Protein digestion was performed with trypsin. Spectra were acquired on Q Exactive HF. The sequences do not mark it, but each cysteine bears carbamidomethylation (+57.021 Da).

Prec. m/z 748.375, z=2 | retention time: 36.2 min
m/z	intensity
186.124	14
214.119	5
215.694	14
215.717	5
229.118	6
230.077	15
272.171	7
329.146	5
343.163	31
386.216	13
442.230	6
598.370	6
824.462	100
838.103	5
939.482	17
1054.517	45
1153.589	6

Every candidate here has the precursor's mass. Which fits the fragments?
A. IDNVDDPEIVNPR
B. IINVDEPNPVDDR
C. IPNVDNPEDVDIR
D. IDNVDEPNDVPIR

The answer is A. For the b and y ions, the match counts are 10 for A, 0 for B, 0 for C and 6 for D.

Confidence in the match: 99%
Marked peaks: y7 = 824.46; y9 = 1054.52; b3 = 343.16; y8 = 939.48; int(DN) = 230.08; int(NV-CO) = 186.12; y3 = 386.22; y2 = 272.17; y10 = 1153.59; b4 = 442.23; y5 = 598.37; b2 = 229.12; int(NV) = 214.12; int(DNV) = 329.15